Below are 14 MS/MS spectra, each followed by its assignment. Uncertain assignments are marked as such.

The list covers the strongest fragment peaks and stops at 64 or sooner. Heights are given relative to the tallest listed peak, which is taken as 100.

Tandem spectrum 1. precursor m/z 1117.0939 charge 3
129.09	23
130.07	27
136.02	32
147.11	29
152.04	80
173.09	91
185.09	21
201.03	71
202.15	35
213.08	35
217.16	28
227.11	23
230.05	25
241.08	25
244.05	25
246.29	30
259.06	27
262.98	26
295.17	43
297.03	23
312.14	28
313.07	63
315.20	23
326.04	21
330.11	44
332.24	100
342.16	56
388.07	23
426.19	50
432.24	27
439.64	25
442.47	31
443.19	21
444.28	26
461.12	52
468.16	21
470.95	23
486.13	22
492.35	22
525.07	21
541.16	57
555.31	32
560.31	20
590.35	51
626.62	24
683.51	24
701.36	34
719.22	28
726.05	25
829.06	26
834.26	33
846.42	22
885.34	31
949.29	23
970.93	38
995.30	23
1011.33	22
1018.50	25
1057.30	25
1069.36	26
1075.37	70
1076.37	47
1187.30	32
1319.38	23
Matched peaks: none made
Best match: no confident match
Observed mass: 3348.260 Da

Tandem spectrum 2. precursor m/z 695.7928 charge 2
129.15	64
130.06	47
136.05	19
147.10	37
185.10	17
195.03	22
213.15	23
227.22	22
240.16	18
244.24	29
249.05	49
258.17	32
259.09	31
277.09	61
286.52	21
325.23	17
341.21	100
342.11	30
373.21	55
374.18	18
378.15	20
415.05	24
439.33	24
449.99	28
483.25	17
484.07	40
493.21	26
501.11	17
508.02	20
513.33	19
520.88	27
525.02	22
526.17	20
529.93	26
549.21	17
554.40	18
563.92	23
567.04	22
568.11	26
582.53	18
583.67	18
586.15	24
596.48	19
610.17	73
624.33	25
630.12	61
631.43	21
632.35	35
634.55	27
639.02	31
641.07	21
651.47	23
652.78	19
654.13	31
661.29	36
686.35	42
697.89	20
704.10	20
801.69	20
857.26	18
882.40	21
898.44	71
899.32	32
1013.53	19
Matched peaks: y1 = 147.10; y3 = 373.21; y6 = 686.35; y8 = 898.44; y8^2+ = 449.99; y9 = 1013.53; b2 = 277.09; b3 = 378.15; b4 = 493.21; y1-H2O = 129.15; y2-H2O = 258.17; y4-H2O = 483.25; a2 = 249.05; y3 isotope = 374.18; y8 isotope = 899.32
Best match: M(+15.99)ETDPDGQQPEK, probability 99%
Modifications: oxidation on M1
Formula: C55H87N15O25S
Calculated monoisotopic mass: 1389.5718 Da
Share of listed intensity explained: 30%
Observed mass: 1389.571 Da
Order not fixed by the main ion series: M1-E2, P5-D6, G7-Q9, P10-E11

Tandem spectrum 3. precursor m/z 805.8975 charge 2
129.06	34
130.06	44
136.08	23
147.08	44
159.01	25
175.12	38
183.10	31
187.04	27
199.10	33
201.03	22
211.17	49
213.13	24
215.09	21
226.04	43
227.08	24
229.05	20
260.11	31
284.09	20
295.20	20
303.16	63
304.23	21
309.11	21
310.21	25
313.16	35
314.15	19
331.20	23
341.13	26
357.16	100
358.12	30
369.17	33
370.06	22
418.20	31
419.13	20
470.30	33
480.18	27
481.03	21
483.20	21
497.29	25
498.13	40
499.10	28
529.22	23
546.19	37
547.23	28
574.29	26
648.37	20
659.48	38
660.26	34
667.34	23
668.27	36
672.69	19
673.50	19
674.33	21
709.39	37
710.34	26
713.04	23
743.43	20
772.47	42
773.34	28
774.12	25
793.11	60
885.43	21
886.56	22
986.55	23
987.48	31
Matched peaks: none made
Best match: no confident match
Observed mass: 1609.780 Da

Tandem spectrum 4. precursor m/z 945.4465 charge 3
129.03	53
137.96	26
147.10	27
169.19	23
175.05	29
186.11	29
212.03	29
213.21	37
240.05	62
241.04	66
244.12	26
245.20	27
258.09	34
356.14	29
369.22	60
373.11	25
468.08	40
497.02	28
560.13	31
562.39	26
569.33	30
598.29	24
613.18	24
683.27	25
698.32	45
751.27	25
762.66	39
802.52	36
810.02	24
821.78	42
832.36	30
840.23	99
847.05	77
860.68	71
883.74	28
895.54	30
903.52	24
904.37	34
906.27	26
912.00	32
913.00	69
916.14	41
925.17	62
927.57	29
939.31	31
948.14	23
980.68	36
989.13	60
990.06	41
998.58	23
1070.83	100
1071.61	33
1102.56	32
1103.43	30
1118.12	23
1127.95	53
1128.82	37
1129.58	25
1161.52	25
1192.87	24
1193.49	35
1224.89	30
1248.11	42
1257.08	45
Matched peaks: none made
Best match: unknown
Observed mass: 2833.318 Da

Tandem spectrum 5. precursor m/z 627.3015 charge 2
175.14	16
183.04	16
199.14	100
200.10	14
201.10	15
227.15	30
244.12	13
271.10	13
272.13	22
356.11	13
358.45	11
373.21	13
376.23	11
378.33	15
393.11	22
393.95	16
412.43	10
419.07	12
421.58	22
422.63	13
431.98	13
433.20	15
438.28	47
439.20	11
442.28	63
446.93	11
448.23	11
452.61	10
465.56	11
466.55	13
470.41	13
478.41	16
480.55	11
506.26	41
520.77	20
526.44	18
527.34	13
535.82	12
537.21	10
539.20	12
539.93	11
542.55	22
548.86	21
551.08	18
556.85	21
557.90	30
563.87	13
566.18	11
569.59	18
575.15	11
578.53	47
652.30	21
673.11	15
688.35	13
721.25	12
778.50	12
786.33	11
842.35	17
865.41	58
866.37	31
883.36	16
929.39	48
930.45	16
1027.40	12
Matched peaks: y1 = 175.14; y4 = 506.26; y5 = 673.11; y6 = 786.33; y7 = 883.36; y7^2+ = 442.28; y9 = 1027.40; b2 = 227.15; y2-H2O = 244.12; y5-H3PO4 = 575.15; y6-H3PO4 = 688.35; y8-H3PO4 = 842.35; y9-H3PO4 = 929.39; a2 = 199.14; p-H3PO4^2+ = 578.53; y9-H3PO4 isotope = 930.45
Best match: LISGPLS(+79.97)PM(+15.99)SR, probability 99%
Modifications: phosphorylation on S7 and oxidation on M9
Formula: C50H89N14O19PS
Calculated monoisotopic mass: 1252.5887 Da
Share of listed intensity explained: 37%
Observed mass: 1252.588 Da
Order not fixed by the main ion series: S3-G4, P8-S10

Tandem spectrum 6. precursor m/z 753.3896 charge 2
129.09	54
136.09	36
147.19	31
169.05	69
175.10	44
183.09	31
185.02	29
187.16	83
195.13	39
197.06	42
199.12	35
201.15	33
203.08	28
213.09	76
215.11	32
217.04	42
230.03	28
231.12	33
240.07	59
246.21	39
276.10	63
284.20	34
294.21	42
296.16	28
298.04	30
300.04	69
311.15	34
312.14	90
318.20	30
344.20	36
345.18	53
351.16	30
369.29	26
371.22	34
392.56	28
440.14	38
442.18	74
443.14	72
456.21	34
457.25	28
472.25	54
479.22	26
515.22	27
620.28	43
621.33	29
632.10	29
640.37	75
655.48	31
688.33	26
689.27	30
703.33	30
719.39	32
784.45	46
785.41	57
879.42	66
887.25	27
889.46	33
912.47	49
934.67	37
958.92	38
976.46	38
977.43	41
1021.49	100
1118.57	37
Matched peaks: y1 = 147.19; y3 = 345.18; y5 = 620.28; y6 = 719.39; y8 = 889.46; y9 = 976.46; y13^2+ = 688.33; b2 = 231.12; y1-H2O = 129.09; y2-H2O = 230.03; b2-H2O = 213.09; b3-H2O = 312.14; a2 = 203.08
Best match: ETVAQSGLVM(+15.99)QPTK isolated at M+1, probability 99%
Modifications: oxidation on M10
Formula: C63H109N17O23S
Calculated monoisotopic mass: 1503.7603 Da
Share of listed intensity explained: 21%
Observed mass: 1504.765 Da (M+1 peak)
Order not fixed by the main ion series: V3-Q5, G7-L8, M10-Q11, P12-T13

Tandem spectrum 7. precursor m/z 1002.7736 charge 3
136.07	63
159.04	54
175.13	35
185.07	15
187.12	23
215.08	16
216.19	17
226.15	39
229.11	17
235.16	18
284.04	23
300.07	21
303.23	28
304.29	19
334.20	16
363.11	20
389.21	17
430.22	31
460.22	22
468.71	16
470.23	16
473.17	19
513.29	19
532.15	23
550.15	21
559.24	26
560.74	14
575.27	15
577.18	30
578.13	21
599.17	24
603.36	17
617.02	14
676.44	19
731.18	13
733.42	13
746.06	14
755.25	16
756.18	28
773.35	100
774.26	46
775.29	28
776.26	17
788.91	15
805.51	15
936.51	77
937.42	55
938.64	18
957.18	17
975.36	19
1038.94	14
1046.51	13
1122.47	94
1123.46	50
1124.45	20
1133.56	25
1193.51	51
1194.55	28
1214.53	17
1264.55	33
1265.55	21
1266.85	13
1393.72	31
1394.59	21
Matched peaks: y1 = 175.13; y5 = 773.35; y6 = 936.51; y6^2+ = 468.71; y7 = 1122.47; y8 = 1193.51; y9 = 1264.55; y10 = 1393.72; b2 = 215.08; b5 = 430.22; b6 = 577.18; y3-NH3 = 473.17; y5-H2O = 755.25; b3-H2O = 284.04; b6-H2O = 559.24; b12-H2O^2+ = 603.36; a2 = 187.12; b13^2+ or y4 = 676.44; Y immonium = 136.07; W immonium = 159.04; y5 isotope = 774.26; y6 isotope = 937.42; y7 isotope = 1123.46; y8 isotope = 1194.55; y9 isotope = 1265.55; y10 isotope = 1394.59
Best match: DVSGAM(+15.99)PDSYSPQYVEAAWYPWWER, probability 99%
Modifications: oxidation on M6
Formula: C139H184N32O42S
Calculated monoisotopic mass: 3005.2967 Da
Share of listed intensity explained: 58%
Observed mass: 3005.299 Da
Order not fixed by the main ion series: D1-V2, S3-A5, P7-V15, P21-E24

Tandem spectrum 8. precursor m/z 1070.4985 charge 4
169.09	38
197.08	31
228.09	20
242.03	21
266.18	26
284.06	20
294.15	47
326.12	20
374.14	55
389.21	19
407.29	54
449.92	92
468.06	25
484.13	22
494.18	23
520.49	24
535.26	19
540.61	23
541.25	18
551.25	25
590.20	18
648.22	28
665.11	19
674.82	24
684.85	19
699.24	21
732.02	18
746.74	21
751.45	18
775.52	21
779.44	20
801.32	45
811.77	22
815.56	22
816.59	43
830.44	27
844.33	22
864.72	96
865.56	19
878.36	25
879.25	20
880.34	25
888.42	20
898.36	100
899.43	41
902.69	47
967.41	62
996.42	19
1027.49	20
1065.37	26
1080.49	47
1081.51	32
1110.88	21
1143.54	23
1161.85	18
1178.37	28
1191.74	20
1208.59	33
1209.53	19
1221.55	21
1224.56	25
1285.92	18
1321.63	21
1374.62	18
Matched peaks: none made
Best match: unknown
Observed mass: 4277.965 Da

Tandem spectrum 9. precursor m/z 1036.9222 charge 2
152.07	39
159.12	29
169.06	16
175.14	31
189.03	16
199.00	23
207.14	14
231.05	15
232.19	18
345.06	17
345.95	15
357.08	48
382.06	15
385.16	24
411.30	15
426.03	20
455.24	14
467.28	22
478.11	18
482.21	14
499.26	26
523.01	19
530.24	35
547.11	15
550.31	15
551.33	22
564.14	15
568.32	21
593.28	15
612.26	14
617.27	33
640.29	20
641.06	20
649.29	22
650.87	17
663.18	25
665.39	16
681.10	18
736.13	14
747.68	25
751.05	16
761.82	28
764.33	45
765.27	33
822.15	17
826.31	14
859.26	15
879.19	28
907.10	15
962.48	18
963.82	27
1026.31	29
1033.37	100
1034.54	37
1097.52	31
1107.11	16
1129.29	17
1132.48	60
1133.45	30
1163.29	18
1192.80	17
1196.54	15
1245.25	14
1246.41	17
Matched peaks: y1 = 175.14; y2 = 232.19; y3 = 345.06; y5 = 530.24; y6 = 617.27; y7 = 764.33; y8 = 879.19; y9 = 1026.31; y10 = 1097.52; y11 = 1196.54; b2-H3PO4 = 169.06; b4-H3PO4 = 385.16; b5-H3PO4 = 499.26; b7-H2O = 859.26; a6 = 736.13; y4-H2O or a4 = 455.24
Best match: S(+79.97)VSENS(+79.97)LVAM(+15.99)DFSGQIGR, probability 75%; SVS(+79.97)ENS(+79.97)LVAM(+15.99)DFSGQIGR, probability 20%
Observed mass: 2071.830 Da

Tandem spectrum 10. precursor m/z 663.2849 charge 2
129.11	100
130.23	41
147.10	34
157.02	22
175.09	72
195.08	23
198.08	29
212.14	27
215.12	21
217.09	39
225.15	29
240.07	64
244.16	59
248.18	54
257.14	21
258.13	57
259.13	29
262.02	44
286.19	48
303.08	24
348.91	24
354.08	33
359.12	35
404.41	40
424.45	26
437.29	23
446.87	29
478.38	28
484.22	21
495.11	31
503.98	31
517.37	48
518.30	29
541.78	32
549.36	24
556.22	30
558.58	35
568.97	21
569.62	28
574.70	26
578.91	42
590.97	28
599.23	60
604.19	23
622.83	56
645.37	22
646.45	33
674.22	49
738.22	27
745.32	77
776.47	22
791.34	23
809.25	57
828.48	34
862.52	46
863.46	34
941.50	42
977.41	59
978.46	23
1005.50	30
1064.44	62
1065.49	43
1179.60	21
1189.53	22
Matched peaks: y1 = 175.09; y2 = 303.08; y4 = 517.37; y5 = 646.45; y7 = 862.52; y8 = 977.41; y9 = 1064.44; b2 = 262.02; b7 = 809.25; y1-H2O = 157.02; y8 isotope = 978.46; y9 isotope = 1065.49
Best match: M(+15.99)NSDSEELTQR, probability 99%
Modifications: oxidation on M1
Formula: C50H84N16O24S
Calculated monoisotopic mass: 1324.5565 Da
Share of listed intensity explained: 23%
Observed mass: 1324.555 Da
Order not fixed by the main ion series: M1-N2, S5-E6, L8-T9

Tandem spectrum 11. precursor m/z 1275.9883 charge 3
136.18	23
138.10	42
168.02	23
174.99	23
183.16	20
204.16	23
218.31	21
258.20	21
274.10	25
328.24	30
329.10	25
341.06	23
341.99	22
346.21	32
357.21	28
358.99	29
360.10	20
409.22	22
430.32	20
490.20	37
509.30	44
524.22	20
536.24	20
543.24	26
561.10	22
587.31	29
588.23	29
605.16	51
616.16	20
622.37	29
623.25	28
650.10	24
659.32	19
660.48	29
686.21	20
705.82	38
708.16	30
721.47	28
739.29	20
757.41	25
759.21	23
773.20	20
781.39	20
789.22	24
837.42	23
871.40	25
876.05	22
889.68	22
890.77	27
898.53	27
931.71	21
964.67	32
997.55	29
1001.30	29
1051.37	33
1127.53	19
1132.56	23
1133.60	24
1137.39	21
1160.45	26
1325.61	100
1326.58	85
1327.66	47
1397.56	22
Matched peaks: none made
Best match: no reliable match
Observed mass: 3824.943 Da

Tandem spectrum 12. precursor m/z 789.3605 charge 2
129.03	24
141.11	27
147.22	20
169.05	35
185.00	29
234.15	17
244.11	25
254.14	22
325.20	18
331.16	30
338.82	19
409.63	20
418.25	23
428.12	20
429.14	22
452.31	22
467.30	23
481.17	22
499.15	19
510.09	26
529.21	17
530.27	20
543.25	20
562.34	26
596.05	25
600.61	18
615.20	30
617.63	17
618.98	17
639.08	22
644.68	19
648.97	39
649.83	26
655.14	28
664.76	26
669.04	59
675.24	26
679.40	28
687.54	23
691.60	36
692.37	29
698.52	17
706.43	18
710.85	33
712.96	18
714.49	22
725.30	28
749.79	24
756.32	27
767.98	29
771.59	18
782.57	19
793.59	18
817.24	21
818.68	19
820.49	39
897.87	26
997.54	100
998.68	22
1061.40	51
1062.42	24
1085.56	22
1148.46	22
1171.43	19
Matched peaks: y1 = 147.22; y2 = 234.15; y3 = 331.16; y4 = 418.25; y8 = 820.49; y11 = 1061.40; y12 = 1148.46; b2 = 169.05; y1-H2O = 129.03; b4-H2O = 325.20; b6-H2O = 499.15; a2 = 141.11; y11 isotope = 1062.42
Best match: APSSSSPGSPM(+15.99)ASSPSK, probability 99%
Modifications: oxidation on M11
Formula: C63H104N18O27S
Calculated monoisotopic mass: 1576.7039 Da
Share of listed intensity explained: 21%
Observed mass: 1576.706 Da
Order not fixed by the main ion series: A1-P2, P7-S9, P10-S13

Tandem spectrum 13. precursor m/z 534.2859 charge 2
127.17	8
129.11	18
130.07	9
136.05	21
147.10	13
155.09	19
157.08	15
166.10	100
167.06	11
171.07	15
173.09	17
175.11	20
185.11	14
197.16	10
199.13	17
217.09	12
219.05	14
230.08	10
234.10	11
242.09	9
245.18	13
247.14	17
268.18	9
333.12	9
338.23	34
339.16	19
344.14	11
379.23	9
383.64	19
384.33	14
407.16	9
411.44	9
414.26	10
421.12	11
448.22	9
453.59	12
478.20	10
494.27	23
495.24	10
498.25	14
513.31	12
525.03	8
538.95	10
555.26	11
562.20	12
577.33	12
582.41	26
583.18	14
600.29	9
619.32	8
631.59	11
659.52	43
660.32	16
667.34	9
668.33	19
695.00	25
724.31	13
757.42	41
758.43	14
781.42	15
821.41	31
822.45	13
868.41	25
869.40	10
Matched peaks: none made
Best match: not identified
Observed mass: 1066.557 Da

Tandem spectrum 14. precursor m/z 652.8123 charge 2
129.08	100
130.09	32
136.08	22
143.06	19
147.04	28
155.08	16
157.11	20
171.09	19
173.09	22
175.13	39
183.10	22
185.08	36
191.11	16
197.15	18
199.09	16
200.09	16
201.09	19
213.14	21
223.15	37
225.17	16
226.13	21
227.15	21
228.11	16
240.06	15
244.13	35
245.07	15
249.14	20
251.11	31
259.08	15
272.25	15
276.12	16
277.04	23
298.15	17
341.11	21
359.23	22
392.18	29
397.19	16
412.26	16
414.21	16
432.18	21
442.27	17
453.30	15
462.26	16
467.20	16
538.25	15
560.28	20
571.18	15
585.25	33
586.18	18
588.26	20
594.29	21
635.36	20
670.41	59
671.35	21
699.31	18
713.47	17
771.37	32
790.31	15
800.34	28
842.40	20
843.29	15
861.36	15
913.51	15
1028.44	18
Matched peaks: y1 = 175.13; y3 = 359.23; y5 = 585.25; y6 = 699.31; y7 = 800.34; y8 = 913.51; y9 = 1028.44; b2 = 277.04; b3 = 392.18; y1-H2O = 157.11; b2-H2O = 259.08; b5-H2O = 588.26; a2 = 249.14
Best match: M(+15.99)EDLTNPEAIR, probability 99%
Modifications: oxidation on M1
Formula: C53H89N15O21S
Calculated monoisotopic mass: 1303.6078 Da
Share of listed intensity explained: 21%
Observed mass: 1303.610 Da
Order not fixed by the main ion series: M1-E2, P7-E8, A9-I10

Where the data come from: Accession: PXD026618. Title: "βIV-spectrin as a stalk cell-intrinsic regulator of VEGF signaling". Organism of origin: Mus musculus. MS/MS acquired on Orbitrap Fusion Lumos. Fragments were measured at unit resolution, so match them within 0.5 m/z.